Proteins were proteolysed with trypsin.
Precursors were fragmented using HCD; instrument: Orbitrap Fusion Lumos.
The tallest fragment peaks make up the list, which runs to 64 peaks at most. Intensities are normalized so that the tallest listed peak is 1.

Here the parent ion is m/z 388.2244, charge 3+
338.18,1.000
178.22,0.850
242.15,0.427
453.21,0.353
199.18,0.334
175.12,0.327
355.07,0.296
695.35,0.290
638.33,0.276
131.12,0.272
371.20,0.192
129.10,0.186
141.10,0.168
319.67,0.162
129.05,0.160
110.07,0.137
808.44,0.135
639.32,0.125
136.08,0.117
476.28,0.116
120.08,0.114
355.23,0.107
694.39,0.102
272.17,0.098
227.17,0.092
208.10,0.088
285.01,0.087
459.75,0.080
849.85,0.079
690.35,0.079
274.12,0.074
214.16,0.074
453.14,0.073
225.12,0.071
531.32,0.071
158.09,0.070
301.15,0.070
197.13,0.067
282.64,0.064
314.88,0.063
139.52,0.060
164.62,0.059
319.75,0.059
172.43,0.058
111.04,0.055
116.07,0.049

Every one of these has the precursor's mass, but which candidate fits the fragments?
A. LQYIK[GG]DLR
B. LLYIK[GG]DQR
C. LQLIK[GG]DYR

Result: C, LQLIK[GG]DYR. Matching b and y ions: 2 for A, 2 for B and 7 for C.

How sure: 99%
Fragment matches: 136.08 is immonium Y, 158.09 is y1-NH3, 175.12 is y1, 214.16 is a2, 225.12 is b2-NH3, 242.15 is b2, 338.18 is y2, 355.23 is b3, 453.21 is y3, 695.35 is y4, 808.44 is y5